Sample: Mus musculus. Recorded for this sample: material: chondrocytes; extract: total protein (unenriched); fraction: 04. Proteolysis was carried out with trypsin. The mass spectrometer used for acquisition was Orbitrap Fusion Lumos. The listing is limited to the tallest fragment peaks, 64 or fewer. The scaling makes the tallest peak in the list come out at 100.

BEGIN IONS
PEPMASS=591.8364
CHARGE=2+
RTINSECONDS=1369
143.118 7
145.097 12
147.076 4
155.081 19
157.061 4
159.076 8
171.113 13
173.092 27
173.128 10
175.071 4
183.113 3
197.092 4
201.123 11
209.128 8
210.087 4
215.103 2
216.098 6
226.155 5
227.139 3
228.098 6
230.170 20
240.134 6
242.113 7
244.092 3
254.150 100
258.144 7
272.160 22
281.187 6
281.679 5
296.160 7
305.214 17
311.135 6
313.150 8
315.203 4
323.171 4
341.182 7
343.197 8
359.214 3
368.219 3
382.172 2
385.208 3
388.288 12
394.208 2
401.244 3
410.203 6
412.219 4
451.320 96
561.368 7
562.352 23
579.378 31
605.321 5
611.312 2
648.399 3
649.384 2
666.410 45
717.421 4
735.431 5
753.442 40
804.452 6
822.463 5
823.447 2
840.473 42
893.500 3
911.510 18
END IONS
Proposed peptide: ATVASSSQK(tmtpro) (almost certain)
Modifications: a TMTpro tag on K9
Calculated monoisotopic mass: 1181.6577 Da
Precursor error: +0.5 ppm
Backbone bonds with an ion: 7 of 8
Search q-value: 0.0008
Protein: Septin-9 (Septin9, Q80UG5)
Residues: 54-62
Organism: Mus musculus
Observed mass: 1181.658 Da
Residues whose order the peaks leave open: A1-T2
Fragment matches: 143.118 [VA-CO internal], 145.097 [a2], 147.076 [SS-CO internal], 155.081 [b2-H2O], 157.061 [SS-H2O internal], 159.076 [AS internal], 171.113 [VA internal], 173.092 [b2], 173.128 [TV-CO internal], 175.071 [SS internal], 183.113 [TV-H2O internal], 201.123 [TV internal], 216.098 [SQ internal], 240.134 [VAS-H2O internal], 254.150 [b3-H2O], 258.144 [VAS internal], 272.160 [b3], 305.214 [intact tag], 315.203 [a4], 343.197 [b4], 368.219 [y4-H2O²⁺], 412.219 [b5-H2O], 451.320 [y1], 561.368 [y2-H2O], 562.352 [y2-NH3], 579.378 [y2], 648.399 [y3-H2O], 649.384 [y3-NH3], 666.410 [y3], 735.431 [y4-H2O], 753.442 [y4], 822.463 [y5-H2O], 823.447 [y5-NH3], 840.473 [y5], 893.500 [y6-H2O], 911.510 [y6]